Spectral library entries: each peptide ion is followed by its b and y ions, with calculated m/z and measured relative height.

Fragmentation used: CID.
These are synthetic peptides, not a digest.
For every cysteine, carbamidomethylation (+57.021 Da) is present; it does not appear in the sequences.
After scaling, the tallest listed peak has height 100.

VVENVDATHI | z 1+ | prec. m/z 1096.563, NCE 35
(370.208, 8) = y3
(441.246, 20) = y4
(442.230, 6) = b4
(541.298, 11) = b5
(556.273, 22) = y5
(655.341, 8) = y6
(656.325, 9) = b6
(727.362, 12) = b7
(769.384, 25) = y7
(828.410, 25) = b8
(898.427, 17) = y8
(965.469, 100) = b9
(997.495, 3) = y9

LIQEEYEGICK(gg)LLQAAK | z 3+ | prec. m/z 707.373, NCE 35
(227.175, 29) = b2
(289.187, 10) = y3
(355.234, 24) = b3
(417.246, 17) = y4
(443.279, 15) = y7++
(484.277, 7) = b4
(523.295, 22) = y8++
(530.330, 24) = y5
(579.837, 12) = y9++
(608.348, 41) = y10++
(613.319, 15) = b5
(643.414, 17) = y6
(672.869, 54) = y11++
(739.353, 7) = b11++
(754.401, 37) = y12++
(776.383, 5) = b6
(795.895, 5) = b12++
(818.922, 37) = y13++
(852.437, 2) = b13++
(883.443, 100) = y14++
(885.552, 7) = y7
(905.425, 10) = b7
(916.467, 5) = b14++
(951.985, 5) = b15++
(962.447, 5) = b8
(987.504, 7) = b16++
(1004.014, 7) = y16++
(1045.582, 10) = y8
(1075.531, 10) = b9
(1215.688, 5) = y10
(1235.561, 2) = b10
(1477.699, 2) = b11

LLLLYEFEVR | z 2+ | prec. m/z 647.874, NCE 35
(227.175, 20) = b2
(274.187, 8) = y2
(340.259, 34) = b3
(403.230, 11) = y3
(421.706, 2) = y6++
(453.344, 27) = b4
(534.790, 21) = y8++
(550.298, 17) = y4
(591.332, 20) = y9++
(616.407, 39) = b5
(679.341, 34) = y5
(745.449, 18) = b6
(842.404, 100) = y6
(892.518, 10) = b7
(955.488, 40) = y7
(1021.560, 11) = b8
(1068.572, 50) = y8
(1120.629, 14) = b9
(1181.656, 3) = y9